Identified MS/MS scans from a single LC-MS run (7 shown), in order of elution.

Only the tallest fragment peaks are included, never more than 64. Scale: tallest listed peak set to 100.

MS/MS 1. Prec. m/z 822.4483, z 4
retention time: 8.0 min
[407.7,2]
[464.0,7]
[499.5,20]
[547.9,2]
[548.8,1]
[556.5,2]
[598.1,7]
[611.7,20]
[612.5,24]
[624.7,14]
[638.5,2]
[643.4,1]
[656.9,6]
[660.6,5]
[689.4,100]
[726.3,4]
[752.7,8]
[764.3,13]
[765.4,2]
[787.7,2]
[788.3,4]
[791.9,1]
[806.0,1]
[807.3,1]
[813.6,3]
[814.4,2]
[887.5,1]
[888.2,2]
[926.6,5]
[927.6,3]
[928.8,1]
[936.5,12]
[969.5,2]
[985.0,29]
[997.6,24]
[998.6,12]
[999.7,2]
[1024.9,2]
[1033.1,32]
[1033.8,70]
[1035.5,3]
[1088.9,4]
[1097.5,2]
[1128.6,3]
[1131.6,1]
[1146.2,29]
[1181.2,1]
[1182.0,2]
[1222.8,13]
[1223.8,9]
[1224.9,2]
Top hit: [+229.1629]-RGAEGILAPQPPPPQQHQERPGAAAIGSAR
Confidence: fairly confident, 90%
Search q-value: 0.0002 | Species: Homo sapiens
Explained peaks:
936.5 → y18^2
624.7 → y18^3
985.0 → y19^2
656.9 → y19^3
1033.1 → y20^2
689.4 → y20^3
764.3 → y22^3
813.6 → b6
926.6 → b7
464.0 → b7^2
997.6 → b8
499.5 → b8^2
547.9 → b9^2
1222.8 → b10
611.7 → b10^2
660.6 → b11^2
927.6 → b7 13C
998.6 → b8 13C
1223.8 → b10 13C

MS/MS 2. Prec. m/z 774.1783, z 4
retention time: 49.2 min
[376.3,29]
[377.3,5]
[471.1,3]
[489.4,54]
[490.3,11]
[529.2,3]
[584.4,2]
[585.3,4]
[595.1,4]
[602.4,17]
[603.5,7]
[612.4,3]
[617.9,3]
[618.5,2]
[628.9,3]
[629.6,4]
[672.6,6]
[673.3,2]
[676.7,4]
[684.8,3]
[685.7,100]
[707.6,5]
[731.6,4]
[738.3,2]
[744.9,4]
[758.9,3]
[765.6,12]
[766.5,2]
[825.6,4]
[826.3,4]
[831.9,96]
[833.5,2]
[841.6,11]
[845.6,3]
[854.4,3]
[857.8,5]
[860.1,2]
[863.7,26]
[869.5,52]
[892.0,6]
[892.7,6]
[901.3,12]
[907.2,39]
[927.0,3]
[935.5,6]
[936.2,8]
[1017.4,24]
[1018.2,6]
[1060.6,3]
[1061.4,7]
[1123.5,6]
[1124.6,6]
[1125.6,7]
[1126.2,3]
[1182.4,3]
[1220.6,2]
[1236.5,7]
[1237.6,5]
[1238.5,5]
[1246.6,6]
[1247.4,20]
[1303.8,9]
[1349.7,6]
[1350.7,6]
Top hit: [+229.1629]-SMLRPLELSLPSQTSYSENEILK[+229.1629]
Confidence: confident, 99%
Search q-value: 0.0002 | Species: Homo sapiens
Explained peaks:
376.3 → y1
489.4 → y2
602.4 → y3
731.6 → y4
845.6 → y5
685.7 → b10^2
841.6 → b13^2
892.0 → b14^2
935.5 → b15^2
1017.4 → b16^2
1060.6 → b17^2
1246.6 → b20^2
584.4 → y3-H2O
377.3 → y1 13C
490.3 → y2 13C
603.5 → y3 13C

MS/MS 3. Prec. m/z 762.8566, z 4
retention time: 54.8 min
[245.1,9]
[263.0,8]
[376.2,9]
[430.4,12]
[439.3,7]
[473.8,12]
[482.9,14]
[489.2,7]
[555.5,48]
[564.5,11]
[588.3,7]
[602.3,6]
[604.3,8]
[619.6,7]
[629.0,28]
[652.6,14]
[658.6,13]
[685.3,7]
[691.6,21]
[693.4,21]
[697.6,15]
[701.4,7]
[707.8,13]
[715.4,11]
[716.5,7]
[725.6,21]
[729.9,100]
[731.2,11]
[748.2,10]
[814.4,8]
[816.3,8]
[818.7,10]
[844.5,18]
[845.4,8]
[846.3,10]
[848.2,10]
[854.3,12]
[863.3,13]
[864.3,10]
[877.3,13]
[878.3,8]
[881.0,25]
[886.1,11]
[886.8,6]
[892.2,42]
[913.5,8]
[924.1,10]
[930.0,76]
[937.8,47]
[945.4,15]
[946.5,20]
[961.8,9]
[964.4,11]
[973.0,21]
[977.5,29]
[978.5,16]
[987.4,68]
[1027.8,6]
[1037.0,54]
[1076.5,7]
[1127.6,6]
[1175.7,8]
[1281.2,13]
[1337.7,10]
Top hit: [+229.1629]-GSTEGSESYEEDPYLVVNPNYLLED
Confidence: confident, 99%
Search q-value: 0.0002 | Species: Homo sapiens
Explained peaks:
263.0 → y2
376.2 → y3
489.2 → y4
652.6 → y5
863.3 → y7
977.5 → y8
1076.5 → y9
1175.7 → y10
604.3 → b4
877.3 → b7
439.3 → b7^2
964.4 → b8
1127.6 → b9
564.5 → b9^2
881.0 → b14^2
937.8 → b15^2
987.4 → b16^2
245.1 → y2-H2O
946.5 → b8-H2O
1027.8 → b17-H2O^2
878.3 → b7 13C
978.5 → y8 13C

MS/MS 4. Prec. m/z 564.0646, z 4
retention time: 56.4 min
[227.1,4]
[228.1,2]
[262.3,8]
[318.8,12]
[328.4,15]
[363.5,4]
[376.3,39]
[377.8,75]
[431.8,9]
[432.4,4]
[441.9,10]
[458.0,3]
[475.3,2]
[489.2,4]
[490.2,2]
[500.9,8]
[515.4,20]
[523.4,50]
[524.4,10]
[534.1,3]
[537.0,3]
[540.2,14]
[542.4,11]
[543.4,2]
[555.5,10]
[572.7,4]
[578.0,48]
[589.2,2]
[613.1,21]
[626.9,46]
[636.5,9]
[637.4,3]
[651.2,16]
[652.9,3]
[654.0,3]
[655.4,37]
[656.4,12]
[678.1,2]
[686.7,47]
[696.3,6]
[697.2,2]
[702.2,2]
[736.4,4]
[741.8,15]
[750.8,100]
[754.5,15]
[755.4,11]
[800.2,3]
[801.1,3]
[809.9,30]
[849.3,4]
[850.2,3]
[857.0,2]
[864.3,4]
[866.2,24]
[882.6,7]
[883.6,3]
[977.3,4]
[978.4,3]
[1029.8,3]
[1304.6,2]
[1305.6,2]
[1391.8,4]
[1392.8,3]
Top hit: [+229.1629]-ALQLVQFDC[+57.0215]SPELFK[+229.1629]
Confidence: confident, 99%
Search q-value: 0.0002 | Species: Homo sapiens
Explained peaks:
376.3 → y1
523.4 → y2
262.3 → y2^2
636.5 → y3
318.8 → y3^2
431.8 → y5^2
475.3 → y6^2
555.5 → y7^2
613.1 → y8^2
686.7 → y9^2
750.8 → y10^2
542.4 → b3
655.4 → b4
328.4 → b4^2
754.5 → b5
377.8 → b5^2
882.6 → b6
441.9 → b6^2
515.4 → b7^2
1304.6 → b9
652.9 → b9^2
1391.8 → b10
696.3 → b10^2
809.9 → b12^2
866.2 → b13^2
741.8 → y10-NH3^2 or y10-H2O^2
524.4 → y2 13C
543.4 → b3 13C
656.4 → b4 13C
883.6 → b6 13C
1392.8 → b10 13C

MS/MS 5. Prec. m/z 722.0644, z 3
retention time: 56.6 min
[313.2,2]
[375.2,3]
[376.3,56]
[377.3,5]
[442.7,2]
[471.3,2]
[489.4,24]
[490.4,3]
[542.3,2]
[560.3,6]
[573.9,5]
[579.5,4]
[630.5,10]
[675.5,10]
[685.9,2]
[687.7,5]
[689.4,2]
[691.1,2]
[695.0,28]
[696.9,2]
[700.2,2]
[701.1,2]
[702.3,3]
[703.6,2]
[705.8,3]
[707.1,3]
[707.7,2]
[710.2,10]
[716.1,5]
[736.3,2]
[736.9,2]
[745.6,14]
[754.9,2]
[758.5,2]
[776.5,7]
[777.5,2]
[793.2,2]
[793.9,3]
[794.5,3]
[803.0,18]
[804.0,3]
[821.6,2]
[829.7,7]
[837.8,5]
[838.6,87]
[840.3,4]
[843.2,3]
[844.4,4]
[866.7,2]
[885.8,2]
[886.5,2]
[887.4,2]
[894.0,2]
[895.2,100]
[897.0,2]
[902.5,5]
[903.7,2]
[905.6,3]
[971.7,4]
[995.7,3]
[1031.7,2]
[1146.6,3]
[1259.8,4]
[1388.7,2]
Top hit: [+229.1629]-FPDLTVEDLETDALK[+229.1629]
Confidence: confident, 99%
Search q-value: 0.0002 | Species: Homo sapiens
Explained peaks:
376.3 → y1
489.4 → y2
560.3 → y3
675.5 → y4
776.5 → y5
905.6 → y6
702.3 → b4
902.5 → b6
1031.7 → b7
1146.6 → b8
573.9 → b8^2
1259.8 → b9
630.5 → b9^2
1388.7 → b10
695.0 → b10^2
745.6 → b11^2
803.0 → b12^2
838.6 → b13^2
895.2 → b14^2
758.5 → y5-H2O
887.4 → y6-H2O
685.9 → b10-H2O^2
793.9 → b12-H2O^2
490.4 → y2 13C
777.5 → y5 13C
903.7 → b6 13C

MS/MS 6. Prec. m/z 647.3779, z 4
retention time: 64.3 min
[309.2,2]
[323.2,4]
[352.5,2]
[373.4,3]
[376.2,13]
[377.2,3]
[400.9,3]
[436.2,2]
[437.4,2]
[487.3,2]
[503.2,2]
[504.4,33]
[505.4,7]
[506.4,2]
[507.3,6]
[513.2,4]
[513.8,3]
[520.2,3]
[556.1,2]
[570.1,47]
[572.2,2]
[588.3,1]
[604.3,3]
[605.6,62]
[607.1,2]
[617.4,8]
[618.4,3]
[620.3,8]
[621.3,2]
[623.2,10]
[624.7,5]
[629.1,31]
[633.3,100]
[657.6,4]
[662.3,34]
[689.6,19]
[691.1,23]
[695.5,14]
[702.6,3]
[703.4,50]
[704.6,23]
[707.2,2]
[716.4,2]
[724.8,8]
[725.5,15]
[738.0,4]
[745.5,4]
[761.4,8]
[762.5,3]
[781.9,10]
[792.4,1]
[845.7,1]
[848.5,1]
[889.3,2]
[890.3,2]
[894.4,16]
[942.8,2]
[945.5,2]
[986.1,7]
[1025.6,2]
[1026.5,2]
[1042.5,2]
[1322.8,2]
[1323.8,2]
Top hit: [+229.1629]-FINVPPQIALPMYQQLQK[+229.1629]
Confidence: confident, 99%
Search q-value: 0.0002 | Species: Homo sapiens
Explained peaks:
376.2 → y1
504.4 → y2
617.4 → y3
309.2 → y3^2
745.5 → y4
373.4 → y4^2
633.3 → y8^2
689.6 → y9^2
724.8 → y10^2
781.9 → y11^2
894.4 → y13^2
604.3 → b3
703.4 → b4
1025.6 → b7
570.1 → b8^2
605.6 → b9^2
1322.8 → b10
662.3 → b10^2
487.3 → y2-NH3
505.4 → y2 13C
618.4 → y3 13C
704.6 → b4 13C
1026.5 → b7 13C
1323.8 → b10 13C

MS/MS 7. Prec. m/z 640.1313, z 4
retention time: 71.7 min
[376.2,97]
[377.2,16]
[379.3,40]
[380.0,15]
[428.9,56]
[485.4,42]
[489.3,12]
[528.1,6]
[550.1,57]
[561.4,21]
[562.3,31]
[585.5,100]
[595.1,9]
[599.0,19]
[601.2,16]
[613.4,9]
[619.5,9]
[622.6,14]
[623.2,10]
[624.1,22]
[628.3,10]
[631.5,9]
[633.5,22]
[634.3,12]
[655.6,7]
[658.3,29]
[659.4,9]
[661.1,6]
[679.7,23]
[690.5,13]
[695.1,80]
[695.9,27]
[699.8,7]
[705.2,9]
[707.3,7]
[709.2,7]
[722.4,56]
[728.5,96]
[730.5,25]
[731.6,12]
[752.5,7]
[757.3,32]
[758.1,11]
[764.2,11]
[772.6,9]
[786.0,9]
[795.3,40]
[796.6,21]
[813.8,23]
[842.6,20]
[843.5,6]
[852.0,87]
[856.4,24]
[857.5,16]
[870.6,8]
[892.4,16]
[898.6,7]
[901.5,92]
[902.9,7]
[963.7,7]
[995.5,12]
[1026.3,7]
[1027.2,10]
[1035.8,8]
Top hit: [+229.1629]-VTNNVVLEAPFLVGIEGSLK[+229.1629]
Confidence: fairly confident, 90%
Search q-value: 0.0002 | Species: Homo sapiens
Explained peaks:
376.2 → y1
489.3 → y2
633.5 → y4
695.1 → y11^2
730.5 → y12^2
795.3 → y13^2
852.0 → y14^2
901.5 → y15^2
658.3 → b4
757.3 → b5
856.4 → b6
707.3 → b11^2
764.2 → b12^2
813.8 → b13^2
898.6 → b15^2
377.2 → y1 13C
634.3 → y4 13C
659.4 → b4 13C
857.5 → b6 13C

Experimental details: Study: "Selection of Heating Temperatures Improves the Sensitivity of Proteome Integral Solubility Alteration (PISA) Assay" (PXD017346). The sample comes from Homo sapiens. Sample details: material: cell line lysate. Enzyme: trypsin. The fragmentation method was CID, and the measurements were made on Orbitrap Fusion. MS2 resolution: low (0.5 m/z tolerance).